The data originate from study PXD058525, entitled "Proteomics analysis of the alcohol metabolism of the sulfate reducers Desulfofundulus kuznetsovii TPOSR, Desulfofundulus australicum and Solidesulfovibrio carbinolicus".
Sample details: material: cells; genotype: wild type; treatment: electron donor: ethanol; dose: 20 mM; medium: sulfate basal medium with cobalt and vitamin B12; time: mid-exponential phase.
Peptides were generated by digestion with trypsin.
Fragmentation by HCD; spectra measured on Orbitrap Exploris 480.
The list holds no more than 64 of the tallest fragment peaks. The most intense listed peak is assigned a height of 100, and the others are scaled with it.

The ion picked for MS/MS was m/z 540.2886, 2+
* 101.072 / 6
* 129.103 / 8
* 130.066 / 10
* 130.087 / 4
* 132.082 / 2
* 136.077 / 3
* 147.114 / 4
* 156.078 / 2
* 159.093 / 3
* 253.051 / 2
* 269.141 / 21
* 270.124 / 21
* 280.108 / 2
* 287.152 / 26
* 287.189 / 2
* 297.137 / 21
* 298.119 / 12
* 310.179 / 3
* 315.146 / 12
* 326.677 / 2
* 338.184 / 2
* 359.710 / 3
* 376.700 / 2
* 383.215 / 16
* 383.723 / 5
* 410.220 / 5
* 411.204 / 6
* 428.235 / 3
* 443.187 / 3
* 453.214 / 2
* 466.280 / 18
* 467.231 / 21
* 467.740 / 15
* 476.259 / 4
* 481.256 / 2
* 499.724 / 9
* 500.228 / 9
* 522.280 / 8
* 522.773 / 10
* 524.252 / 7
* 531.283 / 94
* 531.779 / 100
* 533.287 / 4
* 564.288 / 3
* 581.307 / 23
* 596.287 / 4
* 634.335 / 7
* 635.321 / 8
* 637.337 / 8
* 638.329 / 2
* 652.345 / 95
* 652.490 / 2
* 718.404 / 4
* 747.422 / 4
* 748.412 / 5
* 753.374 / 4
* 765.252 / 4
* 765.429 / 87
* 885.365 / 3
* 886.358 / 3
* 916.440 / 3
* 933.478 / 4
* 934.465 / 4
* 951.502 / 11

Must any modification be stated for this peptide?
No.

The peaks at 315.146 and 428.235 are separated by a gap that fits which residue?
With a residue mass of 113.084, leucine or isoleucine (L/I) matches the gap of 113.089.

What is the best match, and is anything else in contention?
QWIADRYK (confidence 99%)

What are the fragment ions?
101.072 a1; 129.103 y1-H2O; 130.087 y1-NH3; 136.077 imm(Y); 147.114 y1; 159.093 imm(W); 287.152 a2; 297.137 b2-H2O; 298.119 b2-NH3; 310.179 y2; 315.146 b2; 326.677 y5++; 376.700 b6-H2O++; 383.215 y6++; 410.220 b3-H2O; 411.204 b3-NH3; 428.235 b3; 466.280 y3; 467.231 b7++; 467.740 y7-NH3++; 476.259 y7++; 481.256 b4-H2O; 531.283 precursor-H2O++; 531.779 precursor-NH3++; 564.288 y4-NH3; 581.307 y4; 596.287 b5-H2O; 634.335 y5-H2O; 635.321 y5-NH3; 652.345 y5; 747.422 y6-H2O; 748.412 y6-NH3; 753.374 b6-NH3; 765.429 y6; 916.440 b7-NH3; 933.478 y7-H2O; 934.465 y7-NH3; 951.502 y7

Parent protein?
Aspartate aminotransferase (C3Y92_03610, A0A4P6HHA9, Solidesulfovibrio carbinolicus), residues 75 to 82.